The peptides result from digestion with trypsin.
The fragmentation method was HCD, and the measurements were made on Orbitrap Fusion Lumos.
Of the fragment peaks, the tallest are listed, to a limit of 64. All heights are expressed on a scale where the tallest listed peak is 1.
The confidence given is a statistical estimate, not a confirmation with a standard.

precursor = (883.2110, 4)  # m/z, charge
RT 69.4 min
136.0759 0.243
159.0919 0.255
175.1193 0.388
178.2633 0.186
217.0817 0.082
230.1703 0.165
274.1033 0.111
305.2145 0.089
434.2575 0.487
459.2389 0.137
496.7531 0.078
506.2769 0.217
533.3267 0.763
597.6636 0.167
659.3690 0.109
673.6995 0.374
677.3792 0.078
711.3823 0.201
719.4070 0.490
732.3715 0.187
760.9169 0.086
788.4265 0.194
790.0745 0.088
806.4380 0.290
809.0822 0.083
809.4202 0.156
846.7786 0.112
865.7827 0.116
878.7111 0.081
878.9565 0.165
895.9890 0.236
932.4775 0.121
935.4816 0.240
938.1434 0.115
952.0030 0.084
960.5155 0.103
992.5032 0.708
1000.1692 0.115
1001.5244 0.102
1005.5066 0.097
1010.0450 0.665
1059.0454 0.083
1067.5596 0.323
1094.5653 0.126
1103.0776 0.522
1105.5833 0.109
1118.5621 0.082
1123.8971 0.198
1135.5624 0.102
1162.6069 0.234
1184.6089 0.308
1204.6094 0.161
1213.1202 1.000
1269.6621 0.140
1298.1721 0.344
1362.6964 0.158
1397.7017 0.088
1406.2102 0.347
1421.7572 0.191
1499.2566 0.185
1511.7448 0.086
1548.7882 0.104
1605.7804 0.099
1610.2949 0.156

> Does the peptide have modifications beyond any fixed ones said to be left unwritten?
Yes. Present: a TMTpro tag on the N-terminus, carbamidomethylation on C18 and a TMTpro tag on K19.

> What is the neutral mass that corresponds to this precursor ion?
Using (m/z − 1.00728) × 4, the mass is 3528.815 Da.

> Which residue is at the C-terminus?
Arginine, written R.

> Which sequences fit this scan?
  [+304.2071]-EVWSEGLGYADVENRVPC[+57.0215]K[+304.2071]PETVMR - 0.99

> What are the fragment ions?
y18 2+ (1213.12); b2 (533.33); b6 (992.50); y14 2+ (1010.05); y16 2+ (1103.08); b3 (719.41); b1 (434.26); y1 (175.12); y14 3+ (673.70); y22 2+ (1406.21); y20 2+ (1298.17); y15 2+ (1067.56); y17 2+ (1184.61); b4 (806.44); immonium W (159.09); immonium Y (136.08); b5 (935.48); y12 2+ (895.99); b8 (1162.61); y4 (506.28); y9 2+ (711.38); b4-H2O (788.43); y9 (1421.76); y6 (732.37); y23 2+ (1499.26); y12 3+ (597.66); parent-NH3 4+ (878.96); y18-NH3 2+ (1204.61); y21 2+ (1362.70); y18 3+ 13C (809.42); y19 2+ (1269.66); b17-H2O 2+ (1094.57); y20 3+ (865.78); y19 3+ (846.78); int. SEG (274.10); b7 (1105.58); y24 2+ (1548.79); y13 2+ (960.52); y14-NH3 2+ (1001.52); b15 2+ (1005.51); cleaved tag (305.21); y22-NH3 2+ (1397.70); y17 3+ (790.07); y10 2+ (760.92); b11 (1511.74); y13-NH3 2+ (952.00); y18 3+ (809.08); y15-NH3 2+ (1059.05); int. SE (217.08); parent-H2O 4+ (878.71)

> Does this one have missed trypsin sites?
Yes: after R15 (1 in all).

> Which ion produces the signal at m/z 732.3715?
You are looking at y6 at m/z 732.3715, which corresponds to the last 6 residues (PETVMR), charge 1+.

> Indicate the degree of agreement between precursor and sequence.
theoretical_mz=883.2070; error=+4.5 ppm.